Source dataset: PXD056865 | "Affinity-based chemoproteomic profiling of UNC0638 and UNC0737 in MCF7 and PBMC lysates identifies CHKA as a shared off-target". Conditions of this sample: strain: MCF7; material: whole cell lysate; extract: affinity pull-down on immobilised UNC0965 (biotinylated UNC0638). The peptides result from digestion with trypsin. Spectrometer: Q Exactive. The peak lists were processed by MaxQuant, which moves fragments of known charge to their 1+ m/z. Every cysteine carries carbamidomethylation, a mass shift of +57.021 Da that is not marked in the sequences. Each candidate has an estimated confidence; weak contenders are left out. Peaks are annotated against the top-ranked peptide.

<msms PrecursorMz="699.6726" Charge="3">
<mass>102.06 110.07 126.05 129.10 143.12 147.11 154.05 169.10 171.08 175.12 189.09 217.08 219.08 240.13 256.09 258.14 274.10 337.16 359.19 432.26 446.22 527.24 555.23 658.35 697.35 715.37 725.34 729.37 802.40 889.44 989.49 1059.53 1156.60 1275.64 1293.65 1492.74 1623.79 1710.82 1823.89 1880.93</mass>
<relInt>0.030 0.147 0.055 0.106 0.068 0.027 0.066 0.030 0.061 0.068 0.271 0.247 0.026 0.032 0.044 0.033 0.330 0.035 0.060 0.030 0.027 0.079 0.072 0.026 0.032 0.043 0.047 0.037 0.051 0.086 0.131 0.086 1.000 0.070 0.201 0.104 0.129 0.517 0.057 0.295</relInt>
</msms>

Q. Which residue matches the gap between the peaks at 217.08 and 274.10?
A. The gap is 57.02, which matches glycine (G), residue mass 57.02.

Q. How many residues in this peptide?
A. 20 residues.

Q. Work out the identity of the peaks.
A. 175.12 -> y1, 432.26 -> y3, 658.35 -> y5, 715.37 -> y6, 802.40 -> y7, 889.44 -> y8, 1059.53 -> y10, 1156.60 -> y11, 1293.65 -> y12, 1492.74 -> y14, 1623.79 -> y15, 1710.82 -> y16, 1823.89 -> y17, 1880.93 -> y18, 217.08 -> b2, 274.10 -> b3, 1275.64 -> y12-H2O, 256.09 -> b3-H2O, 189.09 -> a2, 219.08 -> int SM, 240.13 -> int EK-H2O, 258.14 -> int EK, 337.16 -> int AQH, 102.06 -> E immonium, 110.07 -> H immonium

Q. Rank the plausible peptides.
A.
- SEGLSMAQHPGLSSGPEKER [very high, 99%]

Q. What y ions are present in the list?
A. y1, y3, y5, y6, y7, y8, y10, y11, y12, y14, y15, y16, y17 and y18.

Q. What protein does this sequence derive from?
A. rRNA methyltransferase 1, mitochondrial (MRM1, Q6IN84), residues 330 to 349.